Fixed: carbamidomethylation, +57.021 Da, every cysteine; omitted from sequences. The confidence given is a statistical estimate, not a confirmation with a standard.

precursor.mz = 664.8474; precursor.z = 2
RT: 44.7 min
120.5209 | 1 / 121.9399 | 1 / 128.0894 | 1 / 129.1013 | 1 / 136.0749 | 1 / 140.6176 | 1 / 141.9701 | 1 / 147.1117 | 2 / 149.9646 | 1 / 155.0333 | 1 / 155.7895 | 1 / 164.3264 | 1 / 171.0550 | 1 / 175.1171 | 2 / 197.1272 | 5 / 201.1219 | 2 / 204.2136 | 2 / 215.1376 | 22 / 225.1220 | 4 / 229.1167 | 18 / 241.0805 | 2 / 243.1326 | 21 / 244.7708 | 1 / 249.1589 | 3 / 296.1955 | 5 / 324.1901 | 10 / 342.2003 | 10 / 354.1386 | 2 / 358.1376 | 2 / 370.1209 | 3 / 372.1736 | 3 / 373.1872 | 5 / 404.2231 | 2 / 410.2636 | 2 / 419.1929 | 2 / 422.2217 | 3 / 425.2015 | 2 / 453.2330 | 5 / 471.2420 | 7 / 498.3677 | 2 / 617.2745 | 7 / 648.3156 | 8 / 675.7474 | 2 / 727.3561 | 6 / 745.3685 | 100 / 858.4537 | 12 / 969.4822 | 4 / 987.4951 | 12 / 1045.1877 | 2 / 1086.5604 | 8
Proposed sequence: ELVELPPETSSK
Confidence in the match: very strong
Modified residues: none | Theoretical neutral mass: 1327.6871 Da | Mass error: -5.2 ppm | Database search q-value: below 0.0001
What each peak is: [(147.11, "y1"), (422.22, "y4"), (648.32, "y6"), (745.37, "y7"), (373.19, "y7^2"), (858.45, "y8"), (987.50, "y9"), (1086.56, "y10"), (243.13, "b2"), (342.20, "b3"), (471.24, "b4"), (129.10, "y1-18"), (727.36, "y7-18"), (969.48, "y9-18"), (225.12, "b2-18"), (324.19, "b3-18"), (453.23, "b4-18"), (215.14, "a2"), (201.12, "internal VE-28"), (229.12, "internal VE"), (425.20, "internal PPET")]

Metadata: Enzyme: trypsin. The spectra come from Orbitrap Fusion Lumos, and fragmentation was by HCD.